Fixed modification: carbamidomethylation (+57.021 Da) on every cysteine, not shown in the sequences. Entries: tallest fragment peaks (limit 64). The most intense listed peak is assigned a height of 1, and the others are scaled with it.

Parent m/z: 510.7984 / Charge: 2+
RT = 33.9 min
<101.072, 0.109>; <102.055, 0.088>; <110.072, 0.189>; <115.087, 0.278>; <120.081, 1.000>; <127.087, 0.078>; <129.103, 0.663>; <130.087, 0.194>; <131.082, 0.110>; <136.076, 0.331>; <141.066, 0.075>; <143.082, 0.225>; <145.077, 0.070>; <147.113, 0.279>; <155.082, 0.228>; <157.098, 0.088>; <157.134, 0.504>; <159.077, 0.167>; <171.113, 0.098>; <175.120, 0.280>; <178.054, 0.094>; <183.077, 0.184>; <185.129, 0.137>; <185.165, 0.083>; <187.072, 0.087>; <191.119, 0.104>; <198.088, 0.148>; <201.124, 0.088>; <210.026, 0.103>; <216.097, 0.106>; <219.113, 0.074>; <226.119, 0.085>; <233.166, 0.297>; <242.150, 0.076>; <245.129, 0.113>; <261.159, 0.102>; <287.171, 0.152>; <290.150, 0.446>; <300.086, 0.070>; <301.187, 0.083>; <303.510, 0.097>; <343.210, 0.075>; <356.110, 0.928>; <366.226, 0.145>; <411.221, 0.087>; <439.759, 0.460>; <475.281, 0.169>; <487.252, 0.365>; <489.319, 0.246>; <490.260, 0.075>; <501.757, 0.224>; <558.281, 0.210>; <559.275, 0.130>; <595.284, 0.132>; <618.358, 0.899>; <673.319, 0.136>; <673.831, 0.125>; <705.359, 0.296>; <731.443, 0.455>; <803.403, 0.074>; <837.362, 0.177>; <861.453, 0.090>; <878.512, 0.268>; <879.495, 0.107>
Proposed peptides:
  AAFIESVRK (very strong, 99%)
Modifications: none
Elemental formula: C46H77N13O13
Error: +5.7 ppm
Share of listed intensity explained: 43%
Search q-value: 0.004
Protein match: 6-phosphogluconate dehydrogenase, decarboxylating (gndA, A0ABT6TKZ3)
Residues: 317-325
Observed mass: 1019.582 Da
Peak assignments: E immonium 102.055, a2 115.087, F immonium 120.081, y1-H2O 129.103, y1-NH3 130.087, b2 143.082, y1 147.113, b3 290.150, int(SVR) 343.210, y6++ 366.226, y7++ 439.759, y8++ 475.281, y4 489.319, y5 618.358, y6 731.443, y7 878.512

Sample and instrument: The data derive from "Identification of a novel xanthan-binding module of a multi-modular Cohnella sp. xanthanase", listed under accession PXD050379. Source organism: Cohnella sp. A xanthan-degrading Cohnella sp. isolate from spoiled food thickener was grown on LB, glucose mineral medium or xanthan mineral medium. Culture supernatant secretomes (three biological replicates per medium) were compared by label-free proteomics to find xanthan-induced enzymes, leading to the xanthanase CspXan9 and its novel CBM66 xanthan-binding module. Experimental condition: strain: 56 VKM B-36720; genome: JAZDQE000000000; material: culture supernatant (secretome); extract: in-gel tryptic digest. Proteolysis: trypsin. Instrument: Q Exactive HF (fragmentation by HCD).